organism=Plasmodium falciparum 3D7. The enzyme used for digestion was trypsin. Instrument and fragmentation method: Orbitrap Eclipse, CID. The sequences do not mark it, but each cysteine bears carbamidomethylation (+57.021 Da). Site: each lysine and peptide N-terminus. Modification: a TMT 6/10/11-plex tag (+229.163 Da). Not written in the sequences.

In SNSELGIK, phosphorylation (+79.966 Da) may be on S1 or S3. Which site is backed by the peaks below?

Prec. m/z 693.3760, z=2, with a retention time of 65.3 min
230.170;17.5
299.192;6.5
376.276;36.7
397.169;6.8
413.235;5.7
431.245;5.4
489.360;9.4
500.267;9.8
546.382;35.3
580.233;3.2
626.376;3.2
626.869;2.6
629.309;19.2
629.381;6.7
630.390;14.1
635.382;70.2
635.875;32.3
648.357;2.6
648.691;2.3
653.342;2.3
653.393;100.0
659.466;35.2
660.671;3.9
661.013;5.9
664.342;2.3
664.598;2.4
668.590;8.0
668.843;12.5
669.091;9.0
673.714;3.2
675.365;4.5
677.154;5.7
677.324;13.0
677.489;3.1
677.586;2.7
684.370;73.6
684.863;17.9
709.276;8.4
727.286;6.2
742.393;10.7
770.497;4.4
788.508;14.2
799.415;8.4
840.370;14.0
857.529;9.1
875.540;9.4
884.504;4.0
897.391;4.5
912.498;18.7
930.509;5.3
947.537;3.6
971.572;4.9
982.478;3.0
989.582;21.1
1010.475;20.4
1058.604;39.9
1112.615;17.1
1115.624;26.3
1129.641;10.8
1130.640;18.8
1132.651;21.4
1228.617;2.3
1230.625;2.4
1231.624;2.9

Modification at S1 explains b1 at 397.169, y6 at 875.540 and y7 at 989.582; modification at S3 does not. The modification is assigned to S1: S[Phospho]NSELGIK.

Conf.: confident
Identified fragments: 376.28 y1; 489.36 y2; 546.38 y3; 659.47 y4; 788.51 y5; 875.54 y6; 989.58 y7; 397.17 b1; 727.29 b4; 840.37 b5; 897.39 b6; 1010.48 b7; 770.50 y5-H2O; 857.53 y6-H2O; 971.57 y7-H2O; 413.24 b2-H3PO4; 500.27 b3-H3PO4; 580.23 b3-H2O; 629.31 b4-H3PO4; 709.28 b4-H2O; 742.39 b5-H3PO4; 799.42 b6-H3PO4; 912.50 b7-H3PO4; 982.48 a7; 684.37 p-H2O^2; 684.86 p-NH3^2; 230.17 tag ion